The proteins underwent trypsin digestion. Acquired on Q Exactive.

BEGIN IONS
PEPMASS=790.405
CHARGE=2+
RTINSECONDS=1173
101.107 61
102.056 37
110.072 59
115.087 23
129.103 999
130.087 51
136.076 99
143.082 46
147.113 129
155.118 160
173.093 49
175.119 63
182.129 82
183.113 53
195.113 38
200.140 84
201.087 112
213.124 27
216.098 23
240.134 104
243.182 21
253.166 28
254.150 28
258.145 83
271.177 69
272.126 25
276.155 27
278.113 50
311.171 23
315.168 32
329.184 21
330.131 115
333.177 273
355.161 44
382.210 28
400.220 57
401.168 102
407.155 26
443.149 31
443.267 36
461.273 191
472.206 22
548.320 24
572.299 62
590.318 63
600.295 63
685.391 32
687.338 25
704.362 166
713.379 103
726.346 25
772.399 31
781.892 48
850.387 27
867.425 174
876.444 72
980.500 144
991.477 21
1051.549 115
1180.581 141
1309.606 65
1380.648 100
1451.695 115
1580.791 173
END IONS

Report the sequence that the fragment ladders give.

Precursor neutral mass is 1578.795 Da (m/z 790.405, charge state 2+).

y ions, from the C-terminus, starting at water plus a proton (19.018):
y1 147.113: +128.095 = K
y2 276.155: +129.042 = E
y3 333.177: +57.022 = G
y4 461.273: +128.096 = K
y5 590.318: +129.045 = E
y6 704.362: +114.044 = N
y7 867.425: +163.063 = Y
y8 980.500: +113.075 = L/I
y9 1051.549: +71.049 = A
y10 1180.581: +129.032 = E
y11 1309.606: +129.025 = E
y12 1380.648: +71.042 = A
y13 1451.695: +71.047 = A
Beyond the last y ion, up to the whole peptide (MH+): 128.11 = K

b series, N-terminal end first, starting from the mass of a proton (1.007):
b2 200.140: +199.133 = maybe A + K; order not shown
b3 271.177: +71.037 = A
b4 400.220: +129.043 = E
b6 600.295: +200.075 = maybe A + E; order not shown
b7 713.379: +113.084 = L/I
b8 876.444: +163.065 = Y

The matched peptide is KAAEEALYNEKGEK, calculated mass 1578.789 Da. The mass differences alone cannot distinguish L from I.

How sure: near certain
Annotated peaks: 101.11 -> a1, 102.06 -> imm(E), 115.09 -> AA-CO internal, 129.10 -> y1-H2O, 130.09 -> y1-NH3, 136.08 -> imm(Y), 143.08 -> AA internal, 147.11 -> y1, 173.09 -> AE-CO internal, 182.13 -> b2-H2O, 183.11 -> b2-NH3, 200.14 -> b2, 201.09 -> AE internal, 243.18 -> a3, 253.17 -> b3-H2O, 254.15 -> b3-NH3, 258.15 -> y2-H2O, 271.18 -> b3, 272.13 -> AAE internal, 276.16 -> y2, 278.11 -> YN internal, 315.17 -> y3-H2O, 330.13 -> AEE internal, 333.18 -> y3, 382.21 -> b4-H2O, 400.22 -> b4, 401.17 -> AAEE internal, 407.16 -> YNE internal, 443.27 -> y4-H2O, 461.27 -> y4, 572.30 -> y5-H2O, 590.32 -> y5, 600.30 -> b6, 685.39 -> a7, 687.34 -> y6-NH3, 704.36 -> y6, 713.38 -> b7, 726.35 -> y13++, 781.89 -> prec-NH3++, 850.39 -> y7-NH3, 867.43 -> y7, 876.44 -> b8, 980.50 -> y8, 1051.55 -> y9, 1180.58 -> y10, 1309.61 -> y11, 1380.65 -> y12, 1451.70 -> y13